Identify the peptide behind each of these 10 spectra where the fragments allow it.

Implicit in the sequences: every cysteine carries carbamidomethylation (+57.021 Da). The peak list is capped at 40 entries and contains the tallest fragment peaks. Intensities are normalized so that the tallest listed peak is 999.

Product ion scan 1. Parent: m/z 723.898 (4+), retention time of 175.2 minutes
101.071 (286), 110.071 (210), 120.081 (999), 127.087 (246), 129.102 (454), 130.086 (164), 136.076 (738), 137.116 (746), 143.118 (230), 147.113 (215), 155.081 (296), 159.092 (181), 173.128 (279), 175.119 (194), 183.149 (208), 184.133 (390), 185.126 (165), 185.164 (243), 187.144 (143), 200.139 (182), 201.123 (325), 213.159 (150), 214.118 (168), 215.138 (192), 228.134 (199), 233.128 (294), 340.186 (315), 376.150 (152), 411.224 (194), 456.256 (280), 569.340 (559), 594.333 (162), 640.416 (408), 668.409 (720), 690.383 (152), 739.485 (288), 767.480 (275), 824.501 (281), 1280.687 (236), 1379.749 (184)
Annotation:
| m/z | ion |
|---|---|
| 147.11 | y1 |
| 411.22 | y3 |
| 1280.69 | y11 |
| 1379.75 | y12 |
| 690.38 | y12++ |
| 456.26 | b4 |
| 569.34 | b5 |
| 668.41 | b6 |
| 767.48 | b7 |
| 824.50 | b8 |
| 129.10 | y1-H2O |
| 130.09 | y1-NH3 |
| 127.09 | b2-NH3++ |
| 640.42 | a6 |
| 739.49 | a7 |
| 376.15 | internal-PYD |
| 136.08 | Y immonium |
Shortlist:
1) RLGELVVGPYDNTVVLEELRAGTTYK | 0.90
Matched intensity: 46%

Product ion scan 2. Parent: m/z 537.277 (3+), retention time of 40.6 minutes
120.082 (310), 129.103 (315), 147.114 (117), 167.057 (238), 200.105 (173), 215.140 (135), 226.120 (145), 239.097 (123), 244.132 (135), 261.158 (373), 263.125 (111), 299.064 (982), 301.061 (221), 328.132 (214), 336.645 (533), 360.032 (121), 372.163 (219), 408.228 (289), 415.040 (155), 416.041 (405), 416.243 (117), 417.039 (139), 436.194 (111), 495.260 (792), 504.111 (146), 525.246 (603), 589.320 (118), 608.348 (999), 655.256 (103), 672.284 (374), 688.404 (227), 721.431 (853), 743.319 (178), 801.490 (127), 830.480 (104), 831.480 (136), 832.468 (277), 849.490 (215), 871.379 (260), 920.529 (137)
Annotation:
| m/z | ion |
|---|---|
| 147.11 | y1 |
| 261.16 | y2 |
| 408.23 | y3 |
| 495.26 | y4 |
| 608.35 | y5 |
| 721.43 | y6 |
| 849.49 | y7 |
| 920.53 | y8 |
| 129.10 | y1-H2O |
| 244.13 | y2-NH3 |
| 831.48 | y7-H2O |
| 832.47 | y7-NH3 |
| 416.24 | y7-H2O++ |
| 525.25 | b6-H2O |
| 672.28 | b7-H2O |
| 743.32 | b8-H2O |
| 871.38 | b9-H2O |
| 200.11 | internal-AQ |
| 120.08 | F immonium |
Shortlist:
1) GNTAAQM[+15.9949]AQILSFNK | 0.99
Matched intensity: 59%

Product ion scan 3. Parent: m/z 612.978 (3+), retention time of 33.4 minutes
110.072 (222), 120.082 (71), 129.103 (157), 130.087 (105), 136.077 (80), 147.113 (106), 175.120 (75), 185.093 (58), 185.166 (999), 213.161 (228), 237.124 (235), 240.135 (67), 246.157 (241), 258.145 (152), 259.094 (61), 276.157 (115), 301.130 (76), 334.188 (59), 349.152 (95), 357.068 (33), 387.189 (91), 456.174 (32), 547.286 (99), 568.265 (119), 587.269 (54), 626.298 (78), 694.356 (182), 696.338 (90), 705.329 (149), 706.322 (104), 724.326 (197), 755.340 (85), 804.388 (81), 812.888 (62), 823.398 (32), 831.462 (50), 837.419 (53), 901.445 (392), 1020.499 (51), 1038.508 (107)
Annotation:
| m/z | ion |
|---|---|
| 147.11 | y1 |
| 276.16 | y2 |
| 568.27 | y4 |
| 705.33 | y5 |
| 804.39 | y6 |
| 901.45 | y7 |
| 1038.51 | y8 |
| 812.89 | y14++ |
| 213.16 | b2 |
| 129.10 | y1-H2O |
| 130.09 | y1-NH3 |
| 258.15 | y2-H2O |
| 387.19 | y3-H2O |
| 1020.50 | y8-H2O |
| 185.17 | a2 |
| 259.09 | internal-Q[+0.9840]E |
| 301.13 | internal-HY |
| 334.19 | internal-HPV |
| 626.30 | internal-PVHYE |
| 755.34 | internal-PVHYEE |
| 110.07 | H immonium |
| 136.08 | Y immonium |
Shortlist:
1) VLGSQ[+0.9840]EALHPVHYEEK | 0.99
Matched intensity: 67%

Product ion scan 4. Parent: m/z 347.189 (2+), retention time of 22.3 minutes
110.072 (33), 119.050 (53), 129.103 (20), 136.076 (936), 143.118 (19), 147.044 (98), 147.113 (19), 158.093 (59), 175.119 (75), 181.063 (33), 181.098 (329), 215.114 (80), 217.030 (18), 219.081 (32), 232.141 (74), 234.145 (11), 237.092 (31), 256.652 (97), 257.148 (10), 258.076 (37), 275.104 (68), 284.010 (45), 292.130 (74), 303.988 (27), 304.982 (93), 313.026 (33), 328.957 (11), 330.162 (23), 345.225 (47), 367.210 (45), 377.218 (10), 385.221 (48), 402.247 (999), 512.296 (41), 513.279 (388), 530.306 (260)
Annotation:
| m/z | ion |
|---|---|
| 175.12 | y1 |
| 232.14 | y2 |
| 345.23 | y3 |
| 402.25 | y4 |
| 530.31 | y5 |
| 292.13 | b2 |
| 158.09 | y1-NH3 |
| 215.11 | y2-NH3 |
| 385.22 | y4-NH3 |
| 513.28 | y5-NH3 |
| 275.10 | b2-NH3 |
| 136.08 | Y immonium |
Shortlist:
1) YQGLGR | 0.99
Matched intensity: 73%

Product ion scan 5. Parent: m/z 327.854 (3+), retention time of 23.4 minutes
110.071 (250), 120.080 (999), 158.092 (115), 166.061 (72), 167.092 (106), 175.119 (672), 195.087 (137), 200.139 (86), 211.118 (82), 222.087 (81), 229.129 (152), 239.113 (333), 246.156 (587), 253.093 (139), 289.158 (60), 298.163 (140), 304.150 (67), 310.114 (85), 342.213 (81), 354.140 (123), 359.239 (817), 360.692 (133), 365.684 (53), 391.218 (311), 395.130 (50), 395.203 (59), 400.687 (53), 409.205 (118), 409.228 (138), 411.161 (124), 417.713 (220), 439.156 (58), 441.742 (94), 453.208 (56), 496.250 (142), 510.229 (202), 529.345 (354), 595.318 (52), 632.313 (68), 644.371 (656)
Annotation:
| m/z | ion |
|---|---|
| 175.12 | y1 |
| 246.16 | y2 |
| 359.24 | y3 |
| 529.35 | y5 |
| 644.37 | y6 |
| 391.22 | y7++ |
| 441.74 | y8++ |
| 453.21 | b4 |
| 510.23 | b5 |
| 158.09 | y1-NH3 |
| 229.13 | y2-NH3 |
| 342.21 | y3-NH3 |
| 211.12 | internal-TH-CO |
| 239.11 | internal-TH |
| 253.09 | internal-HD |
| 310.11 | internal-HDG |
| 354.14 | internal-THD |
| 411.16 | internal-THDG |
| 110.07 | H immonium |
Shortlist:
1) VTHDGILAR | 0.99
Matched intensity: 64%

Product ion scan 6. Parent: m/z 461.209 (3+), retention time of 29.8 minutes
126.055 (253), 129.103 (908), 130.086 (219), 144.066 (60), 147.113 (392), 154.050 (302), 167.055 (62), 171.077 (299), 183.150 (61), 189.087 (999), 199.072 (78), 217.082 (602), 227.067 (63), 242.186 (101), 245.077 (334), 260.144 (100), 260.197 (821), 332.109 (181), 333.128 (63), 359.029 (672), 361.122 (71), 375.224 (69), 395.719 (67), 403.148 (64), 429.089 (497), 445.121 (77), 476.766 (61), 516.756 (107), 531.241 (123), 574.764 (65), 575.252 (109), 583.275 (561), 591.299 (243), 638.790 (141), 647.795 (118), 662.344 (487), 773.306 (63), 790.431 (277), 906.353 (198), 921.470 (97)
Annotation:
| m/z | ion |
|---|---|
| 147.11 | y1 |
| 260.20 | y2 |
| 375.22 | y3 |
| 591.30 | y5 |
| 790.43 | y7 |
| 395.72 | y7++ |
| 921.47 | y8 |
| 583.28 | y10++ |
| 647.80 | y11++ |
| 217.08 | b2 |
| 332.11 | b3 |
| 129.10 | y1-H2O |
| 130.09 | y1-NH3 |
| 242.19 | y2-H2O |
| 516.76 | y9-H2O++ |
| 574.76 | y10-NH3++ |
| 638.79 | y11-H2O++ |
| 199.07 | b2-H2O |
| 773.31 | b7-H2O |
| 189.09 | a2 |
| 227.07 | internal-ED-H2O |
| 245.08 | internal-ED |
| 260.14 | internal-MK |
| 403.15 | internal-ASED |
Shortlist:
1) SEDEMKASEDLK | 0.99
Matched intensity: 66%

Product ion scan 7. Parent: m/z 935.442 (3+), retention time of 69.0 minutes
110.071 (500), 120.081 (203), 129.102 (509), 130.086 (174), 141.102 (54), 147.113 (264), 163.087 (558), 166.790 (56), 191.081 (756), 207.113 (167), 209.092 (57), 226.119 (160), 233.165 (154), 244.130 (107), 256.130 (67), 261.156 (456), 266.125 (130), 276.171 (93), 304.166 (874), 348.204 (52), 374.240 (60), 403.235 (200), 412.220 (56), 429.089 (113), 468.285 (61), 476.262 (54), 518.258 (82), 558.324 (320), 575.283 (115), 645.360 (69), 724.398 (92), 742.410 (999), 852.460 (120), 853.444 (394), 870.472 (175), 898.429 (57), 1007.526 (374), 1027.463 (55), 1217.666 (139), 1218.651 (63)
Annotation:
| m/z | ion |
|---|---|
| 147.11 | y1 |
| 261.16 | y2 |
| 374.24 | y3 |
| 558.32 | y5 |
| 645.36 | y6 |
| 742.41 | y7 |
| 870.47 | y8 |
| 1007.53 | y9 |
| 1217.67 | y11 |
| 191.08 | b1 |
| 304.17 | b2 |
| 403.24 | b3 |
| 518.26 | b4 |
| 575.28 | b5 |
| 898.43 | b7 |
| 1027.46 | b8 |
| 129.10 | y1-H2O |
| 130.09 | y1-NH3 |
| 244.13 | y2-NH3 |
| 724.40 | y7-H2O |
| 852.46 | y8-H2O |
| 853.44 | y8-NH3 |
| 163.09 | a1 |
| 276.17 | a2 |
| 226.12 | internal-QP |
| 266.13 | internal-HQ |
| 348.20 | internal-PLH |
| 412.22 | internal-PSLN |
| 476.26 | internal-PLHQ |
| 110.07 | H immonium |
| 120.08 | F immonium |
Shortlist:
1) [+43.0058]-FIVDGWHEMDAENPLHQPSPSLNK | 0.99
Matched intensity: 91%

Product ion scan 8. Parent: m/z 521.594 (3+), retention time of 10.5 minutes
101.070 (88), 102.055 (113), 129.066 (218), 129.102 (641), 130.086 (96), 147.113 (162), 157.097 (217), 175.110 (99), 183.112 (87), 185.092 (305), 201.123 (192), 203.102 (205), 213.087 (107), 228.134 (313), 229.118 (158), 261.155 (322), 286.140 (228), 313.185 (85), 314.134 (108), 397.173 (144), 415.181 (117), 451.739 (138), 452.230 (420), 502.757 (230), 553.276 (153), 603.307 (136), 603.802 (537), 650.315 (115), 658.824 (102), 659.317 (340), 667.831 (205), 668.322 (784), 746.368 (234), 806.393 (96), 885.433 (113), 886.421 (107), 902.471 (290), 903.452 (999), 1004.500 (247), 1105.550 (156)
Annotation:
| m/z | ion |
|---|---|
| 147.11 | y1 |
| 261.16 | y2 |
| 806.39 | y7 |
| 903.45 | y8 |
| 452.23 | y8++ |
| 1004.50 | y9 |
| 502.76 | y9++ |
| 1105.55 | y10 |
| 553.28 | y10++ |
| 603.80 | y11++ |
| 668.32 | y12++ |
| 746.37 | y14++ |
| 129.07 | b2 |
| 228.13 | b3 |
| 129.10 | y1-H2O |
| 130.09 | y1-NH3 |
| 885.43 | y8-H2O |
| 886.42 | y8-NH3 |
| 659.32 | y12-H2O++ |
| 101.07 | a2 |
| 157.10 | internal-GV |
| 185.09 | internal-PS |
| 201.12 | internal-VE-CO |
| 203.10 | internal-TT |
| 229.12 | internal-VE |
| 286.14 | internal-GVE |
| 313.19 | internal-PSK |
| 102.06 | E immonium |
Shortlist:
1) AGVETTTPSKQSN[+0.9840]NK | 0.60
2) AGVETTTPSKQ[+0.9840]SNNK | 0.35
3) AGVETTTPSKQSNN[+0.9840]K | 0.05
Localization is not certain.

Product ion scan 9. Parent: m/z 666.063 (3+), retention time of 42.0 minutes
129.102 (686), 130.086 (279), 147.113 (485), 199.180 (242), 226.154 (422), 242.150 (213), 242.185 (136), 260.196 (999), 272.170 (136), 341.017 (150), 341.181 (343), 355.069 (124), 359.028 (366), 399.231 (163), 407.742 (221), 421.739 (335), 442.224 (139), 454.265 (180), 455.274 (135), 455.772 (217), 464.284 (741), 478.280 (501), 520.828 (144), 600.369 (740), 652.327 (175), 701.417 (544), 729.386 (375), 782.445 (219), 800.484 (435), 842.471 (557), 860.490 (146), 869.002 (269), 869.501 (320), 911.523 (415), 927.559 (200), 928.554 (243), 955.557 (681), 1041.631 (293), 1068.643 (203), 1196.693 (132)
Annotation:
| m/z | ion |
|---|---|
| 147.11 | y1 |
| 260.20 | y2 |
| 600.37 | y5 |
| 701.42 | y6 |
| 800.48 | y7 |
| 928.55 | y8 |
| 1041.63 | y9 |
| 729.39 | b6 |
| 842.47 | b7 |
| 421.74 | b7++ |
| 955.56 | b8 |
| 478.28 | b8++ |
| 1068.64 | b9 |
| 1196.69 | b10 |
| 869.00 | b15++ |
| 129.10 | y1-H2O |
| 130.09 | y1-NH3 |
| 242.19 | y2-H2O |
| 911.52 | y8-NH3 |
| 455.77 | y8-H2O++ |
| 860.49 | b15-NH3++ |
| 927.56 | a8 |
| 226.15 | internal-PK |
| 242.15 | internal-IQ |
| 341.18 | internal-PKD |
| 454.27 | internal-PKDI |
| 869.50 | b15++ M+1 |
Shortlist:
1) SRKEVELIIQVTPKDIK | 0.99
Matched intensity: 78%

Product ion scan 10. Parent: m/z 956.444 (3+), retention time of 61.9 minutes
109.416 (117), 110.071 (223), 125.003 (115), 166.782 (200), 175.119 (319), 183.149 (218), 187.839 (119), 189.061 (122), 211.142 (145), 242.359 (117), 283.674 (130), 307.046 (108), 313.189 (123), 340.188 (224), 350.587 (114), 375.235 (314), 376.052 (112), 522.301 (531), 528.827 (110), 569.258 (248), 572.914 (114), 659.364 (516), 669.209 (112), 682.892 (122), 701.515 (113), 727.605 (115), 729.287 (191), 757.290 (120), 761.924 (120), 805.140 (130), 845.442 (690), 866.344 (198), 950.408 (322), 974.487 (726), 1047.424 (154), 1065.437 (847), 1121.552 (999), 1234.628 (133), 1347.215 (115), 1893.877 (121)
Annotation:
| m/z | ion |
|---|---|
| 175.12 | y1 |
| 375.24 | y3 |
| 522.30 | y4 |
| 659.36 | y5 |
| 845.44 | y6 |
| 974.49 | y7 |
| 1121.55 | y8 |
| 1234.63 | y9 |
| 729.29 | b6 |
| 866.34 | b7 |
| 1065.44 | b9 |
| 1047.42 | b9-H2O |
| 183.15 | internal-PL-CO |
| 211.14 | internal-PL |
| 340.19 | internal-PLE |
| 569.26 | internal-PLEDN |
| 110.07 | H immonium |
Shortlist:
1) DPTDHYHAQPLEDNLFEWHFTVR | 0.99
Matched intensity: 69%

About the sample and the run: Taxon: Homo sapiens. Protein digestion was performed with trypsin. Method used for fragmentation: HCD.